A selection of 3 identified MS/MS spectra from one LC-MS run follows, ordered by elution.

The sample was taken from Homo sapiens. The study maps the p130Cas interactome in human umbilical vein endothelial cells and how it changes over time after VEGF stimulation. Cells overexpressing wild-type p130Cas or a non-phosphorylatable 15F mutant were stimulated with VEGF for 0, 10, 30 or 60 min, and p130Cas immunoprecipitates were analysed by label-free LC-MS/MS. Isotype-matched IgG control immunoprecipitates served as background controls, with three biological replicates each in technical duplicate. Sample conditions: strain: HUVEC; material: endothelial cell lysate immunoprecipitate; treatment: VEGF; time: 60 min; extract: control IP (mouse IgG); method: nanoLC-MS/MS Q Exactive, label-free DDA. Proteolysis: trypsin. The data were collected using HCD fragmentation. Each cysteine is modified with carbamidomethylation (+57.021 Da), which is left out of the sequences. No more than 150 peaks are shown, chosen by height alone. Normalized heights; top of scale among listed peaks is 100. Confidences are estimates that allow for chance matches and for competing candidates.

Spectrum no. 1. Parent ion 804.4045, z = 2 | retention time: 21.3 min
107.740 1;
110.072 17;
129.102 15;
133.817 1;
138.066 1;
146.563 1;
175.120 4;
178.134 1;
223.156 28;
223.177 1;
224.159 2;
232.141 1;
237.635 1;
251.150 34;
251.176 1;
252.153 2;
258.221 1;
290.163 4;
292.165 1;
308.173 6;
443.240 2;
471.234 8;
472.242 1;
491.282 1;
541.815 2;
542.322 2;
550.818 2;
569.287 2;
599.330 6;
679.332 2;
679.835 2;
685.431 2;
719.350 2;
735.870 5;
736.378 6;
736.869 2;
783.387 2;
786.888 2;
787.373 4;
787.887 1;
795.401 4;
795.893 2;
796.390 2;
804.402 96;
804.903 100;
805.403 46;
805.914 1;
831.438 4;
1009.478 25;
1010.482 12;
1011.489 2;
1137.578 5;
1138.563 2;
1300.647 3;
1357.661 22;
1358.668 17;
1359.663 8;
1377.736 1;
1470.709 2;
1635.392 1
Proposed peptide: HLGYKPEEYKMGR
Reliability: 99%
Other candidates: -
Annotated peaks:
- immonium H, 110.072
- y1, 175.120
- a2, 223.156
- a2 isotope, 224.159
- y2, 232.141
- b2, 251.150
- b2 isotope, 252.153
- b3-H2O, 290.163
- internal YK, 292.165
- b3, 308.173
- a4, 443.240
- b4, 471.234
- y4, 491.282
- y9 2+, 569.287
- b5, 599.330
- y11 2+, 679.332
- b11-H2O 2+, 679.835
- y12 2+, 735.870
- y12 2+ isotope, 736.378
- y6, 783.387
- precursor-H2O 2+, 795.401
- precursor-NH3 2+, 795.893
- precursor-NH3 2+ isotope, 796.390
- precursor 2+, 804.402
- precursor 2+ isotope, 804.903
- precursor 2+ 2nd isotope, 805.403
- y8, 1009.478
- y8 isotope, 1010.482
- y8 2nd isotope, 1011.489
- y9, 1137.578
- y10, 1300.647
- y11, 1357.661
- y11 isotope, 1358.668
- y11 2nd isotope, 1359.663

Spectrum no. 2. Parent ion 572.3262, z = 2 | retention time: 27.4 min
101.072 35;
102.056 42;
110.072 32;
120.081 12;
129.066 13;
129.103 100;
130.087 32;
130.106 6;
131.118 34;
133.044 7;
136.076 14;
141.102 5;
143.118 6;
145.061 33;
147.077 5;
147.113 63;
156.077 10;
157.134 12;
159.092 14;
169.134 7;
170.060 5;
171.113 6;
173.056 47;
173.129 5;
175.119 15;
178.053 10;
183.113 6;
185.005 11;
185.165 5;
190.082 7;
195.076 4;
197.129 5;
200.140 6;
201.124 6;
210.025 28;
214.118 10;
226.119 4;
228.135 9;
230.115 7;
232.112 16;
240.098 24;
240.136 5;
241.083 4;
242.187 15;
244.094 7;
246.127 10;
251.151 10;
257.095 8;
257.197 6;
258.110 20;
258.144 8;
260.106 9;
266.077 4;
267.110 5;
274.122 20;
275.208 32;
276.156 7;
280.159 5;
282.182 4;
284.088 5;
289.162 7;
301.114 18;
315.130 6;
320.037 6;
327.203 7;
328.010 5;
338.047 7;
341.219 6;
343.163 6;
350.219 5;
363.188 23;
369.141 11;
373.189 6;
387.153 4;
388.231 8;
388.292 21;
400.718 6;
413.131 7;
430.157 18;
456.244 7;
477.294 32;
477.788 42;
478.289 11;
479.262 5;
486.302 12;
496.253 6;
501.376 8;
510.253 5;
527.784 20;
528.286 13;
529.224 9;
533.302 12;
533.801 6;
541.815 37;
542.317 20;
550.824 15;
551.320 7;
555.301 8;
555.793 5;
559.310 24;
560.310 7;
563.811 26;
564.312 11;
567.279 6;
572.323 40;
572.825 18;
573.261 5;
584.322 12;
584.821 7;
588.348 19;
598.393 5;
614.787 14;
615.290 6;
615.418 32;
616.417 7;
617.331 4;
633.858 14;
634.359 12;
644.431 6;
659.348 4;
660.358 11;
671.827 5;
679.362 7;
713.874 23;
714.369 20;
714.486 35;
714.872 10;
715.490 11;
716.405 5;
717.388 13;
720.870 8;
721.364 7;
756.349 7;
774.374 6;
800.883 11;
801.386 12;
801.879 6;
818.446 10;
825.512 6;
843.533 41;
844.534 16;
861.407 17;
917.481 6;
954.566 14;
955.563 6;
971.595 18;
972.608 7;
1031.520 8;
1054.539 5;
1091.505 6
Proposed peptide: (carb)-EQEVNILKK
Reliability: 99%
Other candidates: -
Annotated peaks:
- immonium Q, 101.072
- immonium E, 102.056
- y1-H2O, 129.103
- y1-NH3, 130.087
- y1-H2O isotope, 130.106
- a1, 145.061
- y1, 147.113
- b1, 173.056
- y2-H2O, 257.197
- y2, 275.208
- b2-NH3, 284.088
- b2, 301.114
- internal VNI, 327.203
- internal NIL, 341.219
- internal EVN, 343.163
- y3, 388.292
- b3-NH3, 413.131
- b3, 430.157
- internal EVNI, 456.244
- y8-H2O 2+, 477.294
- y8-NH3 2+, 477.788
- y8-NH3 2+ isotope, 478.289
- y8 2+, 486.302
- y4, 501.376
- b4, 529.224
- precursor-NH3 2+, 563.811
- precursor-NH3 2+ isotope, 564.312
- precursor 2+, 572.323
- precursor 2+ isotope, 572.825
- y5-NH3, 598.393
- y5, 615.418
- y5 isotope, 616.417
- y6, 714.486
- y6 isotope, 715.490
- b6, 756.349
- y7-H2O, 825.512
- y7, 843.533
- y7 isotope, 844.534
- y8-NH3, 954.566
- y8-NH3 isotope, 955.563
- y8, 971.595

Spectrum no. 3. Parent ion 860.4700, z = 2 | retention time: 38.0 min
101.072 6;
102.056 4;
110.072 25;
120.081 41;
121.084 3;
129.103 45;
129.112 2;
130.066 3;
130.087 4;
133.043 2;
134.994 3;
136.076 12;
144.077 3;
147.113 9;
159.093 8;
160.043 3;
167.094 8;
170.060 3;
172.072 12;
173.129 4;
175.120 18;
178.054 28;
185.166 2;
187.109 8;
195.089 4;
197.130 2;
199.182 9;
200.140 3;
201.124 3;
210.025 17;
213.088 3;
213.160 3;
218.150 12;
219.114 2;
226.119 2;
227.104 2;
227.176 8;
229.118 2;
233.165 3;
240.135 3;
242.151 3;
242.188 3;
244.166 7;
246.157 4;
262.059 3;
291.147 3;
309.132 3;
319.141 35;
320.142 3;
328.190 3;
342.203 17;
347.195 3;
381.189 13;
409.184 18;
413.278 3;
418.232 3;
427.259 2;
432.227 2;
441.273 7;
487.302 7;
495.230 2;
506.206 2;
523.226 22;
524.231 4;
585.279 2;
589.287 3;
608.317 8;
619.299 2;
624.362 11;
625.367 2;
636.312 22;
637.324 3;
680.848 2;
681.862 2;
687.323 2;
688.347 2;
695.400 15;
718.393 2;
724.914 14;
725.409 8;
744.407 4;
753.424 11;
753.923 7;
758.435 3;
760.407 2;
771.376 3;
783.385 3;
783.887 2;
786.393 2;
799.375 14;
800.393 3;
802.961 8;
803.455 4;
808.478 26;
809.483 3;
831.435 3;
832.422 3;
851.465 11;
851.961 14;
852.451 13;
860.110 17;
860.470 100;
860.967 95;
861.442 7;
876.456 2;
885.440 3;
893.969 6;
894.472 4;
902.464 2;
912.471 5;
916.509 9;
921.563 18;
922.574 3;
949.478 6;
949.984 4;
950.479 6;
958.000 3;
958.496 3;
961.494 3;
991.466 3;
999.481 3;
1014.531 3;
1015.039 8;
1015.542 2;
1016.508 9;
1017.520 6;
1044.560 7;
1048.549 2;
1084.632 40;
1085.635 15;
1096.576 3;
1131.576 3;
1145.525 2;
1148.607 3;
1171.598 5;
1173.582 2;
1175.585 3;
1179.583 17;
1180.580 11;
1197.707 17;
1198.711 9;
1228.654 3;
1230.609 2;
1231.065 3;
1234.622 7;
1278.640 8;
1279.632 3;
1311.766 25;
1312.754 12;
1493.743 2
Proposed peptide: DVGHNIYILAHQLAR
Reliability: 85%
Other candidates: -
Annotated peaks:
- immonium Q, 101.072
- immonium H, 110.072
- immonium Y, 136.076
- internal GH-CO, 167.094
- y1, 175.120
- a2, 187.109
- internal GH, 195.089
- internal IL-CO, 199.182
- internal IL, 227.176
- internal QL, 242.151
- y2, 246.157
- internal GHN, 309.132
- a4, 381.189
- b4, 409.184
- y4, 487.302
- a5, 495.230
- b5-NH3, 506.206
- b5, 523.226
- b5 isotope, 524.231
- b11-H2O 2+, 608.317
- y5, 624.362
- y5 isotope, 625.367
- b6, 636.312
- y6, 695.400
- y12 2+, 724.914
- y13 2+, 753.424
- y13 2+ isotope, 753.923
- b7, 799.375
- y14 2+, 802.961
- y7, 808.478
- y7 isotope, 809.483
- precursor-H2O 2+, 851.465
- precursor-NH3 2+, 851.961
- precursor 2+, 860.470
- precursor 2+ isotope, 860.967
- b8, 912.471
- y8, 921.563
- y8 isotope, 922.574
- y9, 1084.632
- y9 isotope, 1085.635
- b10, 1096.576
- y10, 1197.707
- y10 isotope, 1198.711
- y11, 1311.766